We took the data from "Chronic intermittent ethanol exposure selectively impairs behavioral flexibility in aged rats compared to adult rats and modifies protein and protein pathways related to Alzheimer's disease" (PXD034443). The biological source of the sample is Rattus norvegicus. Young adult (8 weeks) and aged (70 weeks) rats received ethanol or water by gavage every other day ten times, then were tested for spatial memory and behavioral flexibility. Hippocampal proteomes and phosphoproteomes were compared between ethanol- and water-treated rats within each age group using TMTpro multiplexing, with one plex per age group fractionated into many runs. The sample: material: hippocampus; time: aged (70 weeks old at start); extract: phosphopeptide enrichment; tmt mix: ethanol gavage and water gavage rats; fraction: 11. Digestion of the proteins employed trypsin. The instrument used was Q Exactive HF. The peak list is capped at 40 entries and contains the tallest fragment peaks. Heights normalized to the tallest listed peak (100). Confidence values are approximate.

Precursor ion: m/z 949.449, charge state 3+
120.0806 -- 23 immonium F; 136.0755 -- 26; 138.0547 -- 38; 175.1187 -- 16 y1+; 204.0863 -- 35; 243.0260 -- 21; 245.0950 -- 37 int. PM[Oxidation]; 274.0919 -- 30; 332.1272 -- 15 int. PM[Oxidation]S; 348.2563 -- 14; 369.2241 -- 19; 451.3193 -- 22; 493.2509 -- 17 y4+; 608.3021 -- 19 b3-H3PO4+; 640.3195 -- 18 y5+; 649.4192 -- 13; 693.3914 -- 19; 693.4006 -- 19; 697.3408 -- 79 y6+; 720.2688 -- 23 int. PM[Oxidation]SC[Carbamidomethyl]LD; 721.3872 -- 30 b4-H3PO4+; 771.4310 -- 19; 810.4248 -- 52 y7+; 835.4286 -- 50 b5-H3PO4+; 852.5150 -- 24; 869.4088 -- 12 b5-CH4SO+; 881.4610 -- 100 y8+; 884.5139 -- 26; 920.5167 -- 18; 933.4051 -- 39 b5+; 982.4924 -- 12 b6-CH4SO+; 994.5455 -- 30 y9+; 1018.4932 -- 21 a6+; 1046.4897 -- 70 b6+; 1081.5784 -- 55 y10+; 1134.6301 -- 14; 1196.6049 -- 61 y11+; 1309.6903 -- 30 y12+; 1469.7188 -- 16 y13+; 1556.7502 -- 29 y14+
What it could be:
1. [TMTpro]-SM[Oxidation]S[Phospho]INLPM[Oxidation]SC[Carbamidomethyl]LDSIALGFNFGR (more likely than not)
2. [TMTpro]-S[Phospho]M[Oxidation]SINLPM[Oxidation]SC[Carbamidomethyl]LDSIALGFNFGR (less likely)
Positional isomers that this scan does not fully resolve.
Protein match: Microtubule-associated protein 2 (Map2, P15146)
Residues: 702-723
Protein's organism: Rattus norvegicus
Observed mass: 2845.325 Da